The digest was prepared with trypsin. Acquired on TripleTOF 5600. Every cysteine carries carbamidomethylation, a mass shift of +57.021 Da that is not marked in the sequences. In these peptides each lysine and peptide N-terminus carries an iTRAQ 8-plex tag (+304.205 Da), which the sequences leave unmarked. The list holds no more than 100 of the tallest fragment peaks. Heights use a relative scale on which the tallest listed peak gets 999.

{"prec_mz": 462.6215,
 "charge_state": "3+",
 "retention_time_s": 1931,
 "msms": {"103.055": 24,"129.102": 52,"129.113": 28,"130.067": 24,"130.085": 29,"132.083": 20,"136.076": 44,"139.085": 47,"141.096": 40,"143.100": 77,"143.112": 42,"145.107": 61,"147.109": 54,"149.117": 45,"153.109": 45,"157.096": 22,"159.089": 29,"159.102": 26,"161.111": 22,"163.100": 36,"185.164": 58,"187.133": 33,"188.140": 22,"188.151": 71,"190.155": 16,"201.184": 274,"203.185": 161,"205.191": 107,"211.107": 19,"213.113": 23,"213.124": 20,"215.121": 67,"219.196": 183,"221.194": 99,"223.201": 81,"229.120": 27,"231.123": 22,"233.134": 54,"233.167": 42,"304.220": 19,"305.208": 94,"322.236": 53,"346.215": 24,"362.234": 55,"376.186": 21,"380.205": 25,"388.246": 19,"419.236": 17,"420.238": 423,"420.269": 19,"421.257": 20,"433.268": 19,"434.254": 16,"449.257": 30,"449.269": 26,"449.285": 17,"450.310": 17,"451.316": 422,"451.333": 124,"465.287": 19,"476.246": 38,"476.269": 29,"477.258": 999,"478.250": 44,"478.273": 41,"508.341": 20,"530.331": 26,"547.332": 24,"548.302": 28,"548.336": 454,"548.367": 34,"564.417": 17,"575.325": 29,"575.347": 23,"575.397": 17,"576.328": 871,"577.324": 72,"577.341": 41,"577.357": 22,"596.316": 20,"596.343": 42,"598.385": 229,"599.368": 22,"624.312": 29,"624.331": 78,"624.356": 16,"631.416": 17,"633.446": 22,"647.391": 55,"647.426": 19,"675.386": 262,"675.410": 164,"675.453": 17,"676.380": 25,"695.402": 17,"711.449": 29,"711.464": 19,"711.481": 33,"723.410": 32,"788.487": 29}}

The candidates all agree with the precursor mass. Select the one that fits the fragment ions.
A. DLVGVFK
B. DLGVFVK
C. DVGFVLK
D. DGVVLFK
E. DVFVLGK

D, i.e. DGVVLFK.

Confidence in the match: 99%
Peak labels:
477.258	b2
576.328	b3
548.336	a3
420.238	b1
451.316	y1
675.386	b4
598.385	y2
129.102	GV-28 internal
788.487	b5
449.269	a2
157.096	GV internal
711.464	y3